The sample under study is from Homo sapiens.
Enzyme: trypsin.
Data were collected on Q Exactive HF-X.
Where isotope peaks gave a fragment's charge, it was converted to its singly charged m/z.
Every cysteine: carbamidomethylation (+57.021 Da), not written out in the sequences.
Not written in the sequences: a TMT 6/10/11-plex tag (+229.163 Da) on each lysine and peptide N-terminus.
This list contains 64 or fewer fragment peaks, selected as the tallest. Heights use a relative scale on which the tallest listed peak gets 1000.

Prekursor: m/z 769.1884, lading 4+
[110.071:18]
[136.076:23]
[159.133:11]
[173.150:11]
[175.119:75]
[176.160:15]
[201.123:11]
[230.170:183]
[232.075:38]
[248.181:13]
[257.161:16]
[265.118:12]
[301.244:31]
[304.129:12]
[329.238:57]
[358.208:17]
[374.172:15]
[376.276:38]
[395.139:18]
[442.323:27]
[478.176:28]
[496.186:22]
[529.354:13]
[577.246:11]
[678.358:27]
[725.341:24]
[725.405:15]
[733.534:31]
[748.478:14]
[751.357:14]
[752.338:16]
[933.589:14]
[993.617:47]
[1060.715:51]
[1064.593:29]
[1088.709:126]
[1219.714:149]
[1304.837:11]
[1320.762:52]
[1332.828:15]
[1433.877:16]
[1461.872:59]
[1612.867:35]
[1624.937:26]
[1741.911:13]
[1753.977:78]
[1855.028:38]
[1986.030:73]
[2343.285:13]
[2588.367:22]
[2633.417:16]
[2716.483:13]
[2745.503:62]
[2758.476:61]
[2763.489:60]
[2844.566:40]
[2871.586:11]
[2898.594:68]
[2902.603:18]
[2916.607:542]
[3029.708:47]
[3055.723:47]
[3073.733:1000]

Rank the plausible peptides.
VLSTTKPFEYETPEMEKK
Estimated probability: 99%

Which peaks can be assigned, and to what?
136.076 Imm-Y, 230.170 whole tag, 301.244 a1, 329.238 b1, 374.172 internal PFE, 376.276 y1, 442.323 b2, 529.354 b3, 725.405 y8++, 733.534 y2, 993.617 y4, 1060.715 a6, 1088.709 b6, 1219.714 y6, 1304.837 a8, 1320.762 y7, 1332.828 b8, 1433.877 a9, 1461.872 b9, 1612.867 y9, 1624.937 b10, 1741.911 y10, 1753.977 b11, 1855.028 b12, 1986.030 y12, 2343.285 y13, 2745.503 y17, 3073.733 p